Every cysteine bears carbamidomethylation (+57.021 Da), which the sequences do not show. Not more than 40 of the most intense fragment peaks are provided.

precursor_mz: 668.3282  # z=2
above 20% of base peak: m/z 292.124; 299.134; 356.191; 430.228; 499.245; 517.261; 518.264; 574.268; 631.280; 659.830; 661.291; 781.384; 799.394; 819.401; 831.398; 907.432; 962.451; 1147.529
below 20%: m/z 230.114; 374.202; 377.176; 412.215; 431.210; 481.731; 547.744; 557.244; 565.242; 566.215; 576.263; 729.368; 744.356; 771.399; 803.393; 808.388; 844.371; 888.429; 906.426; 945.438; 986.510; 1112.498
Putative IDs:
1. TQSISPNAYQGLG, secure, 99%
Modifications: none
Chemical formula: C57H90N16O21
Calculated monoisotopic mass: 1334.6466 Da
Precursor mass error: -3.6 ppm
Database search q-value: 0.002
Protein match: Major capsid protein (14, Q9B0A7)
Position in protein: 149-161
Species: Mycobacterium phage
Residues the ladder does not order: T1-Q2, S3-I4, P6-A8, Q10-G11, L12-G13
Ion assignments:
  374.202 y4
  819.401 y8
  906.426 y9
  230.114 b2
  430.228 b4
  517.261 b5
  799.394 b8
  962.451 b9
  1147.529 b11
  356.191 y4-H2O
  888.429 y9-H2O
  299.134 b3-H2O
  412.215 b4-H2O
  499.245 b5-H2O
  781.384 b8-H2O
  945.438 b9-NH3
  771.399 a8
  631.280 int(PNAYQG)

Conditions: Sample from Mycobacterium phage Bxb1. Experimental condition: material: purified phage particles; extract: SDS lysate, S-trap tryptic digest. Cleaved with trypsin. The peptides were measured on timsTOF Pro 2.